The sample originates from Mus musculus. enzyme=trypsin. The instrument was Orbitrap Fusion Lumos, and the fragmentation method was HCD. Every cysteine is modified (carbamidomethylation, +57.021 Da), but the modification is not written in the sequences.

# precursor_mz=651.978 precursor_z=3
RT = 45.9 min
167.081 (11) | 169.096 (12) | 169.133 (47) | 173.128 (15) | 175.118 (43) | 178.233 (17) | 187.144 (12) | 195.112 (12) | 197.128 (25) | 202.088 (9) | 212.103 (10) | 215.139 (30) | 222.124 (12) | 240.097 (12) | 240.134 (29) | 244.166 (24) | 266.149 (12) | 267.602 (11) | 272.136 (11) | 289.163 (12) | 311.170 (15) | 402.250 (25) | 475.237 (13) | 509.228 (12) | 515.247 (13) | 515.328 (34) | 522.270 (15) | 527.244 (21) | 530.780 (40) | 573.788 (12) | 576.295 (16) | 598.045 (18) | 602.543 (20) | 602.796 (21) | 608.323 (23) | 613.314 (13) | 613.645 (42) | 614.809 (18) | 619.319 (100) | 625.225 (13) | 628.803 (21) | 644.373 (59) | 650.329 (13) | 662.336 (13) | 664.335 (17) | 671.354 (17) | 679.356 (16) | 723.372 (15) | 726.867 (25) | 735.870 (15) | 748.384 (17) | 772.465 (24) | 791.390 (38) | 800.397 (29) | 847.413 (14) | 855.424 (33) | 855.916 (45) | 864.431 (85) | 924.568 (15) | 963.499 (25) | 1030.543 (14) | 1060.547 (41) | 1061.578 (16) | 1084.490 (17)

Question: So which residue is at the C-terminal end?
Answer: Arginine, i.e. R.

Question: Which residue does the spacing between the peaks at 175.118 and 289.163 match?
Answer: The gap amounts to 114.045; the matching residue is asparagine (N) at residue mass 114.043.

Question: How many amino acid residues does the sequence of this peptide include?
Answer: It has 15 residues.

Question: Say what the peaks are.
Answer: 175.118 -> y1, 240.134 -> b2-NH3, 272.136 -> y2-NH3, 289.163 -> y2, 402.250 -> y3, 515.247 -> b4, 515.328 -> y4, 614.809 -> y10-H3PO4++, 619.319 -> p-H3PO4+++, 644.373 -> y5, 671.354 -> y11-H3PO4++, 735.870 -> y12-H3PO4++, 772.465 -> y6, 800.397 -> y13-H3PO4++, 864.431 -> y14-H3PO4++, 1030.543 -> y8, 1084.490 -> b9-H3PO4

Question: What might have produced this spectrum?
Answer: KQEELT[Phospho]DEEKEIINR
Probability: 99%

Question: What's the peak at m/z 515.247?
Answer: The ion b4 accounts for m/z 515.247: the first 4 residues (KQEE), charge 1+.

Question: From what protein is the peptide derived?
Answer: Rabphilin-3A (Rph3a, P47708), residues 42 to 56.

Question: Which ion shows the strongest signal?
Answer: m/z: 619.319 | Ion: p-H3PO4+++ | Description: the whole peptide after loss of phosphoric acid